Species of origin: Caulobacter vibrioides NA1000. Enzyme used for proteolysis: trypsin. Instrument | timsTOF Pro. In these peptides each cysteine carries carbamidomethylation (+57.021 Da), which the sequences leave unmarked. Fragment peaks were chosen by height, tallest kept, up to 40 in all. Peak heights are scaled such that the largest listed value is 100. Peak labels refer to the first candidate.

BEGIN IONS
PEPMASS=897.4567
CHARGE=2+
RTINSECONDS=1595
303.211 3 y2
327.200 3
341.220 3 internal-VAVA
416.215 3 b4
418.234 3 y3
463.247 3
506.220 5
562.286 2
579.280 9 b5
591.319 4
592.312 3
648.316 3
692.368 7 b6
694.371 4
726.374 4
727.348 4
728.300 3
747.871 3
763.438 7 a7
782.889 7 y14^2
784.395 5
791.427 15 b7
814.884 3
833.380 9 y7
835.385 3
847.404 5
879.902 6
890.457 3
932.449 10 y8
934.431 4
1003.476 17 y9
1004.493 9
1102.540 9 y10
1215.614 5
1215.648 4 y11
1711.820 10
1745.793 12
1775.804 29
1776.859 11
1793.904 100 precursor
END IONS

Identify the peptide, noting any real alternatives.
#1 TKADYLVAVADNDDKR (99%)

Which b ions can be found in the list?
b4, b5, b6 and b7.

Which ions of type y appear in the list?
y2, y3, y7, y8, y9, y10, y11 and y14.

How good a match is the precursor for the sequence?
The theoretical value, m/z 897.4550, yields a relative error of +1.8 ppm.

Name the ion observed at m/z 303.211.
The peak at m/z 303.211 comes from y2, that is, the last 2 residues (KR), charge 1+.